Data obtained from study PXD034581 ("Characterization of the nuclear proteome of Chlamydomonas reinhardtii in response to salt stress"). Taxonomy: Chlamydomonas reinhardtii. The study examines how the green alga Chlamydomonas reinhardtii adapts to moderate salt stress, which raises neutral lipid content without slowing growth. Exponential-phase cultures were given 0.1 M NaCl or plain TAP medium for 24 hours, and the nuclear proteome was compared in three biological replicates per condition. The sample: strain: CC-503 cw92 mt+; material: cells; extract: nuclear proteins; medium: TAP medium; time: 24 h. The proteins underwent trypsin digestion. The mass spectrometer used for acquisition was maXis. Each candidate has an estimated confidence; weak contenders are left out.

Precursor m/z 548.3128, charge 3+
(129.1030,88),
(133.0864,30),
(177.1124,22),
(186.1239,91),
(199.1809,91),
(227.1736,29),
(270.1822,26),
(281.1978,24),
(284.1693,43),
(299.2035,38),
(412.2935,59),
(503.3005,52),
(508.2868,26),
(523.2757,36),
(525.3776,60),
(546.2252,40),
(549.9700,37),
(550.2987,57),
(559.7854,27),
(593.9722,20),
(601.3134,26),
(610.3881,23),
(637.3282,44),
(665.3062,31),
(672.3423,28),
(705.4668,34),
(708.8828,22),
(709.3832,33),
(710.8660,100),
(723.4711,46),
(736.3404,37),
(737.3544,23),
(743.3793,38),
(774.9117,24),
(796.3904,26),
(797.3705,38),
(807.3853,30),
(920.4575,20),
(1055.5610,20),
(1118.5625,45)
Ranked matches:
1) LLGKIPTIAAM[+15.9949]AYHK - 99%
PTMs: oxidation on M11; Formula: C76H127N19O19S; Error: -6.7 ppm; Explained intensity: 48%; Cleavages seen: 8 of 14; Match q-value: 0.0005; Protein match: Citrate synthase (CHLRE_03g149100v5, A0A2K3DVJ7); Taxon: Chlamydomonas reinhardtii; Neutral mass: 1641.917 Da; Stretches of unproven order: G3-K4, P6-T7, M11-Y13, H14-K15
Fragment assignments:
y1-H2O 129.1030
a2 199.1809
b2 227.1736
y2 284.1693
b4 412.2935
b5 525.3776
y10^2 559.7854
y5 665.3062
y6-CH4SO 672.3423
b7-H2O 705.4668
y13^2 708.8828
y13^2 13C 709.3832
b7 723.4711
y6 736.3404
y7-CH4SO 743.3793
y7 807.3853
y8 920.4575
y10 1118.5625